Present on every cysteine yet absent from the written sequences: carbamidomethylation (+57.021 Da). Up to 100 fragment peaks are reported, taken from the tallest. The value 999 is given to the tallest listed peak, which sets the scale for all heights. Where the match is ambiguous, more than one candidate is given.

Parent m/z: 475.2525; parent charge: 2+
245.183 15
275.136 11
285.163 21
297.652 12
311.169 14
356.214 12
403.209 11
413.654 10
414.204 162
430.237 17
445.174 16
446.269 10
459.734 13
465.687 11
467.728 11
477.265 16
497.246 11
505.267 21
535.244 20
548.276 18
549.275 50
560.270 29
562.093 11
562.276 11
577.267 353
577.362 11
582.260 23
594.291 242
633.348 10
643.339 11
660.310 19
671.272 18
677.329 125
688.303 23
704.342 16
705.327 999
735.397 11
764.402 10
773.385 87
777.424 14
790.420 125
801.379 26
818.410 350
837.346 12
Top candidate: RQEYQLL
How sure: almost certain, 98%
Modified residues: none
Chemical formula: C42H68N12O13
Error: -13.1 ppm
Intensity explained: 71%
Bond coverage: 5 of 6
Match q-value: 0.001
Organism: Periconia digitata
Specificity: one end was not made by the enzyme
Order not fixed by the main ion series: R1-Q2
Identified fragments:
245.183 → y2
285.163 → b2
414.204 → b3
577.267 → b4
705.327 → b5
818.410 → b6
356.214 → y3-NH3
688.303 → b5-NH3
801.379 → b6-NH3
549.275 → a4
677.329 → a5

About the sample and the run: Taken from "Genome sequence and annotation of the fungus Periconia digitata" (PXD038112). The analysed material came from Periconia digitata. Sample details: strain: Y3 (CNCM I-4278); material: mycelium. The proteins were cleaved with trypsin. Measured on timsTOF Pro.